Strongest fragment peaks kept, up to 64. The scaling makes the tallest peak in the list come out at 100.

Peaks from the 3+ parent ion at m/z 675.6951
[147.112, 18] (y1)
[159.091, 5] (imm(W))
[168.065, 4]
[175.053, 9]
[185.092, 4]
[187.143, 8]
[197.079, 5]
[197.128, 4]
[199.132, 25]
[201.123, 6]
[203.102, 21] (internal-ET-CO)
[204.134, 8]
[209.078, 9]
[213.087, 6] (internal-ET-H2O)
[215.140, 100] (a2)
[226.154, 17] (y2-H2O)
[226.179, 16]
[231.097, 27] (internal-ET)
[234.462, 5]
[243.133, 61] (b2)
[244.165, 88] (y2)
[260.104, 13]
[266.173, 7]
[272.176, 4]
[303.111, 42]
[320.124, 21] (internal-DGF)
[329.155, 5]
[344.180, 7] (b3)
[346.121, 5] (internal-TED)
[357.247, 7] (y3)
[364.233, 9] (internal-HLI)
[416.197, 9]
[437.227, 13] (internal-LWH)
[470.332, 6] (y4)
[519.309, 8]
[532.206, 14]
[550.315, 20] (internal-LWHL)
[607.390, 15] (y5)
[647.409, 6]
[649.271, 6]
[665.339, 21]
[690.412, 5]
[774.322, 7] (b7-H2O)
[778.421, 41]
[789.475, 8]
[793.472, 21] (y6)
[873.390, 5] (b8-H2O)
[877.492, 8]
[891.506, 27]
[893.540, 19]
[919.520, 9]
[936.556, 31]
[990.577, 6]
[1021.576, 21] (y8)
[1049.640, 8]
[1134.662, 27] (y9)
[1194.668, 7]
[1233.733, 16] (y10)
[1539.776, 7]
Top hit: LETEDGFVIDLWHLIPK
Estimated confidence: 99%
Precursor mass error: +0.8 ppm; Bonds covered: 11 of 16; Protein match: Sterol esterase 1 (YEH1, Q07804); Protein's organism: Saccharomyces cerevisiae; Observed mass: 2024.063 Da; Stretches of unproven order: L1-E2, E4-F7, D10-L11

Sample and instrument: Material from Saccharomyces cerevisiae was analysed. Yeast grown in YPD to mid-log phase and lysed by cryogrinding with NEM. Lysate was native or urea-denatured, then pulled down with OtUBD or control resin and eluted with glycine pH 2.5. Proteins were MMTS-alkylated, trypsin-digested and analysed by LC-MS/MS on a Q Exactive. The sample was digested using trypsin. MS/MS acquired on Q Exactive.